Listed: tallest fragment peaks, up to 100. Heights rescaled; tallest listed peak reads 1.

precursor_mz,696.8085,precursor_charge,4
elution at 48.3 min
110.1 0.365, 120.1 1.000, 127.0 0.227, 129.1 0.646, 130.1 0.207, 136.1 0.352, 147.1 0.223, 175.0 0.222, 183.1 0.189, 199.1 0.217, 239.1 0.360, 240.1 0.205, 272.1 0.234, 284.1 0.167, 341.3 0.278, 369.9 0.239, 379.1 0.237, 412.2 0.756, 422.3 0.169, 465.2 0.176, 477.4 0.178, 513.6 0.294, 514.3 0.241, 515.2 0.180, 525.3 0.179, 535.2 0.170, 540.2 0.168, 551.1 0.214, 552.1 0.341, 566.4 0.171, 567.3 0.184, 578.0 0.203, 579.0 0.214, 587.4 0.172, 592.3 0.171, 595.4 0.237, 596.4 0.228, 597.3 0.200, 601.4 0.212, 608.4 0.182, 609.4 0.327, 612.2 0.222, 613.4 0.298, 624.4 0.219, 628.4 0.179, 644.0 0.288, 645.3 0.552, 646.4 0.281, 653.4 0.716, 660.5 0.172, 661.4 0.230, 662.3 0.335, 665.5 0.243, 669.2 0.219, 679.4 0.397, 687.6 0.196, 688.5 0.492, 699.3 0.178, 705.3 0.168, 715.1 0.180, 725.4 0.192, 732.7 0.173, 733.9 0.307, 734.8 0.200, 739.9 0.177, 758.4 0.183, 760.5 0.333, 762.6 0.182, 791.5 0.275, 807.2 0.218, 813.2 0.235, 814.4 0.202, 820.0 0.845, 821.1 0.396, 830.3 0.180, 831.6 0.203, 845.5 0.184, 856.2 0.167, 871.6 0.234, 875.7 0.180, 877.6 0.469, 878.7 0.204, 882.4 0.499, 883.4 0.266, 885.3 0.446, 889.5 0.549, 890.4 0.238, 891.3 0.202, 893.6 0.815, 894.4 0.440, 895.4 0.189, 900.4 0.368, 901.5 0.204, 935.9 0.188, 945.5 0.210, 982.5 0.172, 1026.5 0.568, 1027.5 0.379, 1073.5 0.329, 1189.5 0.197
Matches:
* HTPEFSGGSVFGDNYYHEDGGMKPR, 0.99
Modified residues: none; Molecular formula: C122H170N34O40S; Precursor error: +0.5 ppm; Bond coverage: 16 of 24; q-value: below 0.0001; Order not shown by the fragments: H1-T2, P3-E4, G7-S9, N14-Y15, G20-K23
Matched peaks: 175.0 -> y1 +R, 272.1 -> y2 +P, 645.3 -> y6, 760.5 -> y7 +D, 889.5 -> y8 +E, 1026.5 -> y9 +H, 1189.5 -> y10 +Y, 595.4 -> y10^2+, 733.9 -> y12^2+ +NY, 791.5 -> y13^2+ +D, 820.0 -> y14^2+ +G, 893.6 -> y15^2+ +F, 239.1 -> b2 +HT, 465.2 -> b4 +PE, 612.2 -> b5 +F, 699.3 -> b6 +S, 900.4 -> b9 +GGS, 882.4 -> b9-H2O, 110.1 -> Imm-H, 120.1 -> Imm-F, 136.1 -> Imm-Y, 646.4 -> y6 M+1, 883.4 -> b9-H2O M+1, 890.4 -> y8 M+1, 901.5 -> b9 M+1, 1027.5 -> y9 M+1

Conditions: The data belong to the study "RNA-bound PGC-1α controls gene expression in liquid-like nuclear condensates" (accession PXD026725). The sample material stems from Mus musculus. enzyme=trypsin. Fragment m/z values are accurate only to about 0.5.